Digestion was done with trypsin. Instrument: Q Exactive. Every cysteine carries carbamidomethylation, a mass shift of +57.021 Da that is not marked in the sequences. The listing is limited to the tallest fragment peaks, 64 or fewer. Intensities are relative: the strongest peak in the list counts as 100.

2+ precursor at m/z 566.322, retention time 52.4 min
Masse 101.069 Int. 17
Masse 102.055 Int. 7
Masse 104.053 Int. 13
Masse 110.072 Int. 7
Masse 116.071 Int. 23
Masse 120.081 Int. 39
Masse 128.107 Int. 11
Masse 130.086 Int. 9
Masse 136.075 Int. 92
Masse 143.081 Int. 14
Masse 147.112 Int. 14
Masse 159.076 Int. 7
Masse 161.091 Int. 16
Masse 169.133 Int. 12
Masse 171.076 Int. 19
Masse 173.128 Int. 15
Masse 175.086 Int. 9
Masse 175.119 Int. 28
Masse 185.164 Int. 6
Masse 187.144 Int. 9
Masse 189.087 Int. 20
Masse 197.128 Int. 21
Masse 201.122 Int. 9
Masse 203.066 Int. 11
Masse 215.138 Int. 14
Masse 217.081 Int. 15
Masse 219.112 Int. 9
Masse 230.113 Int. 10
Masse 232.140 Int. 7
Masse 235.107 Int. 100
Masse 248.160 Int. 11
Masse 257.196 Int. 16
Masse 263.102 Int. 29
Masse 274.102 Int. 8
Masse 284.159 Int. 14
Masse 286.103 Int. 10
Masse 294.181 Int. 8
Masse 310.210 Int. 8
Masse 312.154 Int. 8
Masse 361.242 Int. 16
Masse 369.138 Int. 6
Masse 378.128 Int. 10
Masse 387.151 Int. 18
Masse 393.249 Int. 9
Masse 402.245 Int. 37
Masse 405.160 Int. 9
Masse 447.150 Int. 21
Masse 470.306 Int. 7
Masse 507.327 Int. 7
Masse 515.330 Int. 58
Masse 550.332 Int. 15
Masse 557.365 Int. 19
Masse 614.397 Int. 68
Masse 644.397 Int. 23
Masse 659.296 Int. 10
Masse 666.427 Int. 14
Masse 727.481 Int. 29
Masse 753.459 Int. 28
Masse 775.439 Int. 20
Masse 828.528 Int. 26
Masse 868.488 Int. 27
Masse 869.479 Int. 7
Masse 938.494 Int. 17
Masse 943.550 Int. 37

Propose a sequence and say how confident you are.
STDTLVIGIGR
Confidence: 0.99
Not ruled out: none

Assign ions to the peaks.
y1 (175.119) | y2 (232.140) | y4 (402.245) | y5 (515.330) | y6 (614.397) | y7 (727.481) | y8 (828.528) | y9 (943.550) | b2 (189.087) | b4 (405.160) | b2-H2O (171.076) | b3-H2O (286.103) | b4-H2O (387.151) | a2 (161.091)
Apparently also in the isolation window: VTGDSAQVYMSPVLTK, 3+, precursor 565.96. Ions: y1 (147.112) | b2 (201.122) | y2 (248.160) | y3 (361.242) | y5 (557.365) | y6 (644.397) | b7 (659.296) | y7 (775.439) | y8 (938.494)